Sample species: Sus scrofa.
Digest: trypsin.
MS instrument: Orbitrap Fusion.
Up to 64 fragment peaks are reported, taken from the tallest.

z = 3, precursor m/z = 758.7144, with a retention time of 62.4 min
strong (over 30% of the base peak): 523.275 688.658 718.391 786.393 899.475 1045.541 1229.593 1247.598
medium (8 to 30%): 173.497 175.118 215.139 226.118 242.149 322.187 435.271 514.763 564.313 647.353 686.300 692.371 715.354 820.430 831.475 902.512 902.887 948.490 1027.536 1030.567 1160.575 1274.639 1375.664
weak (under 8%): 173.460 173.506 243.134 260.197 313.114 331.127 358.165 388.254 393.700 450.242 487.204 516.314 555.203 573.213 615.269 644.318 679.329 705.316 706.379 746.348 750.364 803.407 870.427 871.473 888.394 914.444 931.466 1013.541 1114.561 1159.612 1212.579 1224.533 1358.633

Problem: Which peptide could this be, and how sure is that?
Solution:
1) IRENMAALQSDPQQQELFR, probability 0.99

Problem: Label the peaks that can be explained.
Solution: 175.118: y1, 322.187: y2, 435.271: y3, 564.313: y4, 692.371: y5, 820.430: y6, 948.490: y7, 1045.541: y8, 523.275: y8^2+, 1160.575: y9, 1247.598: y10, 1375.664: y11, 644.318: b5, 715.354: b6, 786.393: b7, 393.700: b7^2+, 899.475: b8, 450.242: b8^2+, 1027.536: b9, 1114.561: b10, 1229.593: b11, 803.407: y6-17, 931.466: y7-17, 514.763: y8-17^2+, 1358.633: y11-17, 679.329: y11-18^2+, 226.118: PQ internal, 242.149: LQ internal, 313.114: QSD-18 internal, 331.127: QSD internal
Likely interfering peptide: IEDEQALAMQLQK [z=2] - 243.134: b2, 388.254: y3, 487.204: b4, 516.314: y4, 647.353: y5, 686.300: b6, 718.391: y6, 831.475: y7, 902.512: y8, 1030.567: y9, 1159.612: y10, 1274.639: y11